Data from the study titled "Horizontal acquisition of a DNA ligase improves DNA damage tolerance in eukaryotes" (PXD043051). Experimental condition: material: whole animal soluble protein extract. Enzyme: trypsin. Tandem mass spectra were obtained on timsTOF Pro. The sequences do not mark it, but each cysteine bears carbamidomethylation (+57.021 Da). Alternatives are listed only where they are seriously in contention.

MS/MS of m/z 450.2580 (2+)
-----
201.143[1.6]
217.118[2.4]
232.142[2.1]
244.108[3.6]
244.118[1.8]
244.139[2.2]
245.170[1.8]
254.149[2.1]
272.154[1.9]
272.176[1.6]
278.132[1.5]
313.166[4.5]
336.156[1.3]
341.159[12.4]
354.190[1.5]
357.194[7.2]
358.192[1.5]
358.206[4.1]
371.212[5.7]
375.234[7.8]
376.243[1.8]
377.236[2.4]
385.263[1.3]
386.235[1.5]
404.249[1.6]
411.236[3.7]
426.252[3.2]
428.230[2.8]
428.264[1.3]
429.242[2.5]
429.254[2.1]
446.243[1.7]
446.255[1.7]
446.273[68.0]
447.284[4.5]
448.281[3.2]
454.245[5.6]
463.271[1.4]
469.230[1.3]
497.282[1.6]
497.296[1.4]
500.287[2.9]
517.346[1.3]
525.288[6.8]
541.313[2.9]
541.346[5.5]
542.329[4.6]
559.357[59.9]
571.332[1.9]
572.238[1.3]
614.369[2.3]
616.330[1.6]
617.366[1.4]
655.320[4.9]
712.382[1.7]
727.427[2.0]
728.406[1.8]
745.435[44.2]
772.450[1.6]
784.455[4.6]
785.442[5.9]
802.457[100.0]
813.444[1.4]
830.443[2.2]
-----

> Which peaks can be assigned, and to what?
y3 375.234; y4 446.273; y5 559.357; y6 745.435; y7 802.457; b3 341.159; b4 454.245; b5 525.288; y2-H2O 244.139; y3-NH3 358.206; y4-H2O 428.264; y4-NH3 429.242; y5-H2O 541.346; y5-NH3 542.329; y6-H2O 727.427; y6-NH3 728.406; y7-H2O 784.455; a3 313.166; a4 426.252; internal GW 244.108; internal GWL 357.194; internal GWLA 428.230

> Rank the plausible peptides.
1. PGWLALSR - 0.99